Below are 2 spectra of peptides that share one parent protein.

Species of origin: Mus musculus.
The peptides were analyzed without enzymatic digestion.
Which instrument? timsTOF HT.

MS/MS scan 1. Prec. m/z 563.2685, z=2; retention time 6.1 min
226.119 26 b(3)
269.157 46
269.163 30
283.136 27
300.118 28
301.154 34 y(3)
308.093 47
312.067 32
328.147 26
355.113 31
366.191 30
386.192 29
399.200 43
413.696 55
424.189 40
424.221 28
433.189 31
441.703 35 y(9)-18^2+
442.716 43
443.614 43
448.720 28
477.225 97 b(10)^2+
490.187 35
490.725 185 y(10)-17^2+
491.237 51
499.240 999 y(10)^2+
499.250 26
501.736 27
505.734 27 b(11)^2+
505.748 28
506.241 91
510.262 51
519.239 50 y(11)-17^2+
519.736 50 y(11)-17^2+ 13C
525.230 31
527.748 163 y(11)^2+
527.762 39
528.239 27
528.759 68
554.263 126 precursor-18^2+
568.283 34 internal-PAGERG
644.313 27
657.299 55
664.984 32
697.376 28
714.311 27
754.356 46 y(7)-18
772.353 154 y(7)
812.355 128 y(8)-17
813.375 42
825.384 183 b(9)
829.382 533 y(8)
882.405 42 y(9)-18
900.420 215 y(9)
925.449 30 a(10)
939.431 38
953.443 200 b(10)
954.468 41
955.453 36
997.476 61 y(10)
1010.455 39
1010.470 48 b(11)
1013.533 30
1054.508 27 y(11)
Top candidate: AGPAGERGEQGP
Confidence in the match: 0.99

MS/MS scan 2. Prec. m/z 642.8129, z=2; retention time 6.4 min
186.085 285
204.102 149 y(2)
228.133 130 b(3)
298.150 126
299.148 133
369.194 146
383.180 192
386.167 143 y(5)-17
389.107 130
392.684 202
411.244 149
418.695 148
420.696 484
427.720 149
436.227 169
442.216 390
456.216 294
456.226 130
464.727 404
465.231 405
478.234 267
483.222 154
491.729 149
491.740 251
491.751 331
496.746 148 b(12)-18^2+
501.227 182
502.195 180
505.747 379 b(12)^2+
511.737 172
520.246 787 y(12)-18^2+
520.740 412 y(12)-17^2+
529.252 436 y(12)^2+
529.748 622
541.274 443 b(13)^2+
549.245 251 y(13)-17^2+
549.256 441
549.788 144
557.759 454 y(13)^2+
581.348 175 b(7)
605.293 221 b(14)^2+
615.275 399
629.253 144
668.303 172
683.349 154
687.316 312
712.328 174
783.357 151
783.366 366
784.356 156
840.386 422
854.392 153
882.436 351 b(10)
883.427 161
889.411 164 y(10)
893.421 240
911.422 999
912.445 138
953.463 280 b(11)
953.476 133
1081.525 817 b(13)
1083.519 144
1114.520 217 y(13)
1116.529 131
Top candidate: AVGPAGKDGEAGAQG
Confidence in the match: 0.99

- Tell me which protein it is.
  Collagen alpha-1(I) chain (Col1a1, P11087).

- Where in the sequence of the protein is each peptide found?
  AVGPAGKDGEAGAQG (595-609), AGPAGERGEQGP (614-625).

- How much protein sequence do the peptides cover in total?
  The covered part amounts to 27 of 1453 residues (2%).